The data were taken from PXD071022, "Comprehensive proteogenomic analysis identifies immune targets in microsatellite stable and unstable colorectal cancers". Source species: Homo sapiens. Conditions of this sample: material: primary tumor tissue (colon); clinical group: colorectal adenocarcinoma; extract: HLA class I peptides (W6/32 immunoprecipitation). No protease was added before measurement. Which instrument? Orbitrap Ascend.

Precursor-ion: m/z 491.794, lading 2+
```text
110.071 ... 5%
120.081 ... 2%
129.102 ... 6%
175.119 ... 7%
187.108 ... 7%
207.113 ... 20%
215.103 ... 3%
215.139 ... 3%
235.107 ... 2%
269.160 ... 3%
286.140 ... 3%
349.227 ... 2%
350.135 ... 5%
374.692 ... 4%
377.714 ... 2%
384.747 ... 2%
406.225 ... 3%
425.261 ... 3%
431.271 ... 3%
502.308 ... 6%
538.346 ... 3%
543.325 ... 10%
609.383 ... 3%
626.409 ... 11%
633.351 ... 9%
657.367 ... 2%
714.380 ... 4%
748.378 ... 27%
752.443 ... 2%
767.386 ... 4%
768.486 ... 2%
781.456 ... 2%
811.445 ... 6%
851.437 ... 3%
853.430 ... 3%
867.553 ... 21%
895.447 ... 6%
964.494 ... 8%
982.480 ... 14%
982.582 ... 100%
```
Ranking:
#1 DVAAPVVRR (prob. 99%)
Mods: none | Molecular formula: C42H75N15O12 | Calculated monoisotopic mass: 981.5720 Da | Explained intensity: 49% | Protein match: Neurotrimin (NTM, Q9P121) | Position in protein: 206-214 | Precursor neutral mass: 981.573 Da | Order not shown by the fragments: P5-R8
Marked peaks:
m/z 175.119: y1
m/z 626.409: y5
m/z 349.227: y6(2+)
m/z 768.486: y7
m/z 384.747: y7(2+)
m/z 867.553: y8
m/z 215.103: b2
m/z 286.140: b3
m/z 609.383: y5-17
m/z 187.108: a2
m/z 982.582: precursor